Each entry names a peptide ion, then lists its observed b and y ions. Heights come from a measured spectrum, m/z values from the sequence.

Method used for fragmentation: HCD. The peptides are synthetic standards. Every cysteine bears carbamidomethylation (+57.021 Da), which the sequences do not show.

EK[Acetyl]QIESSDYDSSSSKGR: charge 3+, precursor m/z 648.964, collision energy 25
300.1554|0.14 "b2"
354.6854|0.02 "y7 2+"
412.1989|0.02 "y8 2+"
428.2140|0.07 "b3"
493.7305|0.05 "y9 2+"
534.2994|0.02 "y5"
541.2980|0.03 "b4"
551.2440|0.04 "y10 2+"
594.7600|0.16 "y11 2+"
621.3315|0.02 "y6"
638.2760|0.61 "y12 2+"
670.3406|0.01 "b5"
702.7973|1.00 "y13 2+"
708.3635|0.04 "y7"
759.3394|0.71 "y14 2+"
823.3687|0.79 "y15 2+"
986.4537|0.02 "y9"

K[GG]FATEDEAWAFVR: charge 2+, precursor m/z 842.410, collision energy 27
175.1190|0.11 "y1"
274.1874|0.07 "y2"
390.2136|0.31 "b2"
421.2558|0.14 "y3"
461.2507|0.41 "b3"
492.2929|0.18 "y4"
562.2984|0.12 "b4"
678.3722|0.12 "y5"
691.3409|0.09 "b5"
749.4093|0.13 "y6"
806.3679|0.06 "b6"
878.4519|0.15 "y7"
935.4105|0.04 "b7"
993.4789|0.28 "y8"
1006.4476|0.06 "b8"
1122.5215|0.30 "y9"
1192.5270|0.05 "b9"
1223.5691|0.60 "y10"
1263.5641|0.05 "b10"
1294.6062|1.00 "y11"
1410.6324|0.03 "b11"
1441.6747|0.18 "y12"

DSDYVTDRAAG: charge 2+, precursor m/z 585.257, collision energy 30
147.0764|0.04 "y2"
203.0663|0.13 "b2"
318.0932|0.51 "b3"
374.2146|0.08 "y4"
476.7040|0.03 "b8 2+"
481.1565|0.18 "b4"
489.2416|0.12 "y5"
512.2225|0.01 "b9 2+"
580.2249|0.04 "b5"
590.2892|1.00 "y6"
689.3577|0.72 "y7"
852.4210|0.27 "y8"
952.4007|0.03 "b8"
967.4479|0.14 "y9"
1023.4378|0.05 "b9"